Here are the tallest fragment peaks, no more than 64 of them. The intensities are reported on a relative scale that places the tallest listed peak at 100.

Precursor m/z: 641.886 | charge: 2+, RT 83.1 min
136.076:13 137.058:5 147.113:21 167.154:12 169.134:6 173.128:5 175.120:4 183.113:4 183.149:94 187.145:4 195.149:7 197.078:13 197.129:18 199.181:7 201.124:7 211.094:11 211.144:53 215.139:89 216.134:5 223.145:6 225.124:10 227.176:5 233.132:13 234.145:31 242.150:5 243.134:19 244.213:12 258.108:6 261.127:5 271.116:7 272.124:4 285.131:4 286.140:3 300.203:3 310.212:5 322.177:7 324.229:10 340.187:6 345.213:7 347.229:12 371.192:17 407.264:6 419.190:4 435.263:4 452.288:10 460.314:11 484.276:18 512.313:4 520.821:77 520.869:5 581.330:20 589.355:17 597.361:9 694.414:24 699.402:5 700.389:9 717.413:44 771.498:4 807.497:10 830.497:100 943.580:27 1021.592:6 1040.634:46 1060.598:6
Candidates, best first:
- ELPIIQEIISK - 99%
PTMs: none
Theoretical neutral mass: 1281.7544 Da
Share of listed intensity explained: 79%
Bonds covered: 9 of 10
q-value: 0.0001
Measured neutral mass: 1281.757 Da
Order not fixed by the main ion series: E1-L2
Identified fragments: 147.113 (y1); 173.128 (int. IS-CO); 183.113 (int. IS-H2O); 183.149 (int. LP-CO); 199.181 (int. II-CO); 201.124 (int. IS); 211.144 (int. LP); 215.139 (a2); 216.134 (y2-H2O); 225.124 (b2-H2O); 227.176 (int. II); 234.145 (y2); 242.150 (int. IQ); 243.134 (b2); 258.108 (int. QE); 322.177 (b3-H2O); 324.229 (int. LPI); 340.187 (b3); 347.229 (y3); 371.192 (int. IQE); 435.263 (b4-H2O); 452.288 (int. PIIQ); 460.314 (y4); 484.276 (int. IIQE); 520.821 (y9++); 581.330 (int. PIIQE); 589.355 (y5); 694.414 (b6); 699.402 (y6-H2O); 700.389 (y6-NH3); 717.413 (y6); 830.497 (y7); 943.580 (y8); 1040.634 (y9)

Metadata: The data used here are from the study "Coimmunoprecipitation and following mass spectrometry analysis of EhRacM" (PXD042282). The specimen is from Entamoeba histolytica HM-1:IMSS. Conditions of this sample: strain: HM-1:IMSS; material: trophozoites; genotype: HA-EhRacM overexpression; treatment: DSP crosslinking; medium: BIS medium; extract: anti-HA co-immunoprecipitation eluate. Peptides were produced with trypsin as the protease. MS instrument: Orbitrap Fusion Lumos.